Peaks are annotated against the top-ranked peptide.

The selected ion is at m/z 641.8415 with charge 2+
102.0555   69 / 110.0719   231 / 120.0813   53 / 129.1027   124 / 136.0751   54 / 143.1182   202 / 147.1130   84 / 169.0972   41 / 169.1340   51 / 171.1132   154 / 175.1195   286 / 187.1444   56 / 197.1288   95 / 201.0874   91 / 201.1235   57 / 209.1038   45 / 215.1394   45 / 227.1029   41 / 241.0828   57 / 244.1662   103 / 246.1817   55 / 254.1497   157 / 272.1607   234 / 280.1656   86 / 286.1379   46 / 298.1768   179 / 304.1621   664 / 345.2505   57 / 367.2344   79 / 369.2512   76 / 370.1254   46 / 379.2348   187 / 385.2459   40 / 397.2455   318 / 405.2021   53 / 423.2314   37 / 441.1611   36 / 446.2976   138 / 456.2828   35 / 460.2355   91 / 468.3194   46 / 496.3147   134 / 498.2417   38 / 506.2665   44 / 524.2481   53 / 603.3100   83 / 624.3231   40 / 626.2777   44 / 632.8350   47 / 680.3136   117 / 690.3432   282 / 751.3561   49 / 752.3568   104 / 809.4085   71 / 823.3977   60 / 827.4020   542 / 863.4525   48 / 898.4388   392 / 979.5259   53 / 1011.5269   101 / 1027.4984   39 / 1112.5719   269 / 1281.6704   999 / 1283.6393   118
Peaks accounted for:
| m/z | ion |
|---|---|
| 102.0555 | immonium E |
| 110.0719 | immonium H |
| 143.1182 | a2 |
| 171.1132 | b2 |
| 175.1195 | y1 |
| 187.1444 | int. TL-CO |
| 197.1288 | int. TL-H2O |
| 201.1235 | int. VT |
| 209.1038 | int. AH |
| 215.1394 | int. TL |
| 244.1662 | a3 |
| 254.1497 | b3-H2O |
| 272.1607 | b3 |
| 304.1621 | y2 |
| 367.2344 | b4-H2O |
| 385.2459 | b4 |
| 405.2021 | y7-H2O^2 |
| 456.2828 | b5 |
| 506.2665 | y9^2 |
| 603.3100 | y5 |
| 632.8350 | precursor-H2O^2 |
| 690.3432 | y6 |
| 827.4020 | y7 |
| 898.4388 | y8 |
| 979.5259 | b10 |
| 1011.5269 | y9 |
| 1112.5719 | y10 |
Ranked matches: {"AVTLAHSLADER": "confident, 99%"}
Mods: none; Calculated monoisotopic mass: 1281.6677 Da; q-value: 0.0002; Protein's organism: Streptomyces rimosus; Precursor neutral mass: 1281.668 Da

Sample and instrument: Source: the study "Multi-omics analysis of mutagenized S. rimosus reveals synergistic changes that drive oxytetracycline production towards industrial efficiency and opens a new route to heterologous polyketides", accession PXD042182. Sample from Streptomyces rimosus subsp. rimosus. Proteins were proteolysed with trypsin. Acquisition was done on Q Exactive HF. Multiply charged fragments may be listed at their singly charged m/z, since the data were charge-deconvoluted.